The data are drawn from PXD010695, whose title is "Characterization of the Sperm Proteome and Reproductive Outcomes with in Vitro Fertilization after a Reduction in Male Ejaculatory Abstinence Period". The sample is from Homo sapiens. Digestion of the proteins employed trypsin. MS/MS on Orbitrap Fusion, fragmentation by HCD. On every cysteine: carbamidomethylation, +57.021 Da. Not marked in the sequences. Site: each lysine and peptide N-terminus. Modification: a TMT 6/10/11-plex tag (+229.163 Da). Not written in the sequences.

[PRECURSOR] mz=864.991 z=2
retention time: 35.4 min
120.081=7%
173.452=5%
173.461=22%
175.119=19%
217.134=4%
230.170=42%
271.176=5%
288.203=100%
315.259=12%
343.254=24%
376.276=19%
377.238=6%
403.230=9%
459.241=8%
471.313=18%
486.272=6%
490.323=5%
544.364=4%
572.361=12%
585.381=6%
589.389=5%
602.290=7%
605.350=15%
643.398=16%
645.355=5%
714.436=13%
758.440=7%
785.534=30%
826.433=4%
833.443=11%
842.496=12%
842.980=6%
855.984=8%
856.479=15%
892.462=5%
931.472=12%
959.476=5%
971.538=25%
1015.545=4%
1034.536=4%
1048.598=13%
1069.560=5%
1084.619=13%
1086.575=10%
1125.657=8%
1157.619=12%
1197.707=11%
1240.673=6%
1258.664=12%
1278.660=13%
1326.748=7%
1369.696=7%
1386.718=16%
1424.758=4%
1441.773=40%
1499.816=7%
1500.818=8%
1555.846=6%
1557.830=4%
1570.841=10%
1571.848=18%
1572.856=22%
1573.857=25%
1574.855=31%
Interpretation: LQTAAQELLEDLR, very high, 99%
Molecular formula: C72[13C]4H130N19[15N]O25 | Matched intensity: 57% | Neutral mass: 1727.967 Da | Order not fixed by the main ion series: none
Annotated peaks:
175.119	y1
230.170	tag ion
271.176	y2-NH3
288.203	y2
315.259	a1
343.254	b1
403.230	y3
471.313	b2
544.364	a3
572.361	b3
643.398	b4
645.355	y5
714.436	b5
758.440	y6
842.496	b6
855.984	precursor-H2O 2+
856.479	precursor-NH3 2+
971.538	b7
1015.545	y8
1069.560	y9-NH3
1084.619	b8
1086.575	y9
1157.619	y10
1197.707	b9
1258.664	y11
1326.748	b10
1369.696	y12-NH3
1386.718	y12
1424.758	b11-NH3
1441.773	b11